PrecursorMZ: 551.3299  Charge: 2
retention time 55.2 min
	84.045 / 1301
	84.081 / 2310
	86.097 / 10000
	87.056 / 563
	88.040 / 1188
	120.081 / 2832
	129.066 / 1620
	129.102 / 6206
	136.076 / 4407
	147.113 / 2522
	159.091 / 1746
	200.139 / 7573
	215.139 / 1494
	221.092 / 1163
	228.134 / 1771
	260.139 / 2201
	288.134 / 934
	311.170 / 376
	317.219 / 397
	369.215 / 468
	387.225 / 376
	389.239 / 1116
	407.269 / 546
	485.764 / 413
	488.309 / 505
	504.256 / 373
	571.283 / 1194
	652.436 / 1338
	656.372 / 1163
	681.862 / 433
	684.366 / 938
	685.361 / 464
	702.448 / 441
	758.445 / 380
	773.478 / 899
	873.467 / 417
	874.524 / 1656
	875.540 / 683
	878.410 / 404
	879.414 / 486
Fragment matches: 147.113 (y1 +K) | 389.239 (y3 +LE) | 488.309 (y4 +V) | 773.478 (y7 +ATL) | 874.524 (y8 +T) | 228.134 (b2 +NL) | 129.102 (y1-H2O) | 311.170 (b3-H2O) | 87.056 (a1) | 200.139 (a2) | 215.139 (internal LT) | 387.225 (internal LTAT) | 84.045 (E-H2O immonium) | 84.081 (K-NH3 immonium) | 86.097 (L/I immonium)
Sequence: NLTATLVLEK (almost certain)
Mods: none
Monoisotopic mass: 1100.6441 Da
Mass error: +1.0 ppm
Matched intensity: 59%
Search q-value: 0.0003
Protein match: HAUS augmin-like complex subunit 1 (Haus1, Q8BHX1)
Position in protein: 146-155
Taxon: Mus musculus
Precursor neutral mass: 1100.645 Da

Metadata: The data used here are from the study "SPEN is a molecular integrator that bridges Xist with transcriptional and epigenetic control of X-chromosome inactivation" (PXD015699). Sample organism: Mus musculus. Conditions of this sample: material: nuclear extract; extract: GFP-trap immunoprecipitate. The sample was digested using trypsin. Instrument used: Q Exactive HF-X. Fragmentation used: HCD.